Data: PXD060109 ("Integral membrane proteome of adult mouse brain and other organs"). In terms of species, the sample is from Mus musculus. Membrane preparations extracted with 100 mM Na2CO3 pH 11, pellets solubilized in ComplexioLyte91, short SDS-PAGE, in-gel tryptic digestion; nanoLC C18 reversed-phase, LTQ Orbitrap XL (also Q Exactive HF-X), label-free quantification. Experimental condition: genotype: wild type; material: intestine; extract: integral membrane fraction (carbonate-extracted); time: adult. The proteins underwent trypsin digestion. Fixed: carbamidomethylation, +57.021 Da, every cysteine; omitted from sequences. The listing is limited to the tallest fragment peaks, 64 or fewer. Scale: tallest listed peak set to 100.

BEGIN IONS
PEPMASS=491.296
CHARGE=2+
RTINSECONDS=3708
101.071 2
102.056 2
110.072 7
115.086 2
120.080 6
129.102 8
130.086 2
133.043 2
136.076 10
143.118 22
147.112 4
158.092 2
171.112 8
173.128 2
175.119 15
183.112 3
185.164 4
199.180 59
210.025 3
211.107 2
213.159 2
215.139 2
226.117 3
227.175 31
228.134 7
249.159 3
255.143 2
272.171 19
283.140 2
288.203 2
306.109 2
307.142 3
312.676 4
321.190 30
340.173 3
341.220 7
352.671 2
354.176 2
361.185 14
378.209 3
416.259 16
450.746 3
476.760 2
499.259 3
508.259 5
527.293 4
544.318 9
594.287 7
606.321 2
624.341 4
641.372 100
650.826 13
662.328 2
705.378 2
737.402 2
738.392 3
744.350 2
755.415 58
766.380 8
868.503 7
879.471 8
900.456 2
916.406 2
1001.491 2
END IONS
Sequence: LLNPQGAIR, probability 0.99
Formula: C43H76N14O12
Intensity explained: 65%
Bond coverage: 7 of 8
Neutral mass: 980.577 Da
Peaks accounted for: 641.372 [y6+] | 199.180 [a2+] | 755.415 [y7+] | 227.175 [b2+] | 321.190 [y6++] | 416.259 [y4+] | 175.119 [y1+] | 544.318 [y5+] | 228.134 [LN internal] | 341.220 [b3+] | 868.503 [y8+] | 527.293 [y5-NH3+] | 624.341 [y6-NH3+] | 312.676 [y6-NH3++] | 378.209 [y7++] | 738.392 [y7-NH3+] | 226.117 [PQ internal] | 354.176 [PQGA internal] | 606.321 [b6-NH3+] | 288.203 [y2+] | 158.092 [y1-NH3+] | 101.071 [immonium Q] | 283.140 [PQG internal]